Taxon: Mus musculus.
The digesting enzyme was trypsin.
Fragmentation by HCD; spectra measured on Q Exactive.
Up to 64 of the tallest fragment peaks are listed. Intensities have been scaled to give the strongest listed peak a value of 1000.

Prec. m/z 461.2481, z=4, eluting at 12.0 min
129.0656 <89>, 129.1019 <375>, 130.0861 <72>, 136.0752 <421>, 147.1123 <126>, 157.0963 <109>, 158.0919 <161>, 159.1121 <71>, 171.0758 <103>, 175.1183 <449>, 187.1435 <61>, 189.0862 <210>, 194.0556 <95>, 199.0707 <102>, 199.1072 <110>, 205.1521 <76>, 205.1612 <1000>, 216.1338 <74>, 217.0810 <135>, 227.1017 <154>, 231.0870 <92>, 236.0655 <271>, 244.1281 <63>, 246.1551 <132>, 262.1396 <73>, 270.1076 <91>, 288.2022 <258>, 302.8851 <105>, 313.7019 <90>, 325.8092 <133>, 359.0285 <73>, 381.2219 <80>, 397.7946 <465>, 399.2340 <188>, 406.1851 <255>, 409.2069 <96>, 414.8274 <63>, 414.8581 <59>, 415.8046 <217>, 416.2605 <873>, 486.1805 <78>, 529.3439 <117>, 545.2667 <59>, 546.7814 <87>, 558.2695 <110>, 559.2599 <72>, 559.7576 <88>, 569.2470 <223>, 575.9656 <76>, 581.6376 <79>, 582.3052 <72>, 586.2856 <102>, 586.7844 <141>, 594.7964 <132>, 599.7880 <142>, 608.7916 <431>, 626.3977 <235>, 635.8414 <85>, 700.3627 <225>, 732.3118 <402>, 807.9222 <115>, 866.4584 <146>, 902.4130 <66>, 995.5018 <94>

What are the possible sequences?
VGASKEEREETPIQLR
Estimated probability: 99%

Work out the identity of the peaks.
129.1019 a2; 157.0963 b2; 158.0919 y1-17; 175.1183 y1; 288.2022 y2; 313.7019 y5^2+; 399.2340 y3-17; 416.2605 y3; 529.3439 y4; 558.2695 b10^2+; 581.6376 y15^3+; 599.7880 b11-18^2+; 608.7916 b11^2+; 626.3977 y5; 635.8414 y10^2+; 700.3627 y11^2+; 807.9222 y13^2+

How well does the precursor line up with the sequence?
Taking 461.2483 as the calculated m/z, the error equals -0.5 ppm.

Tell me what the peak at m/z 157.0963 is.
Peak m/z 157.0963 -> b2: the first 2 residues (VG), charge 1+.

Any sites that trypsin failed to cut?
The sequence shows 2: after K5 and R8.